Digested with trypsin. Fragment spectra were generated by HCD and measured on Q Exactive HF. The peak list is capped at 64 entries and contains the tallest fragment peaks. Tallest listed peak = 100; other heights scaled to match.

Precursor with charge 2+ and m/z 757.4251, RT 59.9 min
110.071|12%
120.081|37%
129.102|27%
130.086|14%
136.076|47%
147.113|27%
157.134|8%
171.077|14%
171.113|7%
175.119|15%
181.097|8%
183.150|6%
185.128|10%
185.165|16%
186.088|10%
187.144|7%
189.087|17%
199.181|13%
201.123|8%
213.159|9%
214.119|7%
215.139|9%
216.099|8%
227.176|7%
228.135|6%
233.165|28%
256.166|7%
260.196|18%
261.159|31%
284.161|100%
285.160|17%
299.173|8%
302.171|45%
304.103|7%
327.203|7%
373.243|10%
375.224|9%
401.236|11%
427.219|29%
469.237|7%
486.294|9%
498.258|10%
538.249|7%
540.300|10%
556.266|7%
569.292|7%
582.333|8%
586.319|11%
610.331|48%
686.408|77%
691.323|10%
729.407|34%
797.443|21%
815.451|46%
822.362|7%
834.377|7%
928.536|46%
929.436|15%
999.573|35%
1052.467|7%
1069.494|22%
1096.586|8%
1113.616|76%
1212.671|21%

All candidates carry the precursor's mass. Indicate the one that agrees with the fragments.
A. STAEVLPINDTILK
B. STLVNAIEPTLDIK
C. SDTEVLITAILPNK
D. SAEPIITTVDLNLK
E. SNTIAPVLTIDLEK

Candidate B. Matched b and y fragment ions: 3 for A, 12 for B, 2 for C, 3 for D and 1 for E.

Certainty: high
Assigned peaks: 129.102 [y1-H2O], 130.086 [y1-NH3], 147.113 [y1], 157.134 [internal AI-CO], 171.077 [b2-H2O], 185.128 [internal AI], 185.165 [internal LV-CO], 186.088 [internal NA], 187.144 [internal TL-CO], 189.087 [b2], 213.159 [internal LV], 214.119 [internal VN], 215.139 [internal TL], 260.196 [y2], 284.161 [b3-H2O], 299.173 [internal NAI], 302.171 [b3], 327.203 [internal LVN], 373.243 [a4], 375.224 [y3], 401.236 [b4], 427.219 [internal PTLD], 498.258 [b5-NH3], 540.300 [internal PTLDI], 569.292 [b6-NH3], 586.319 [b6], 686.408 [y6], 797.443 [y7-H2O], 815.451 [y7], 928.536 [y8], 999.573 [y9], 1096.586 [y10-NH3], 1113.616 [y10]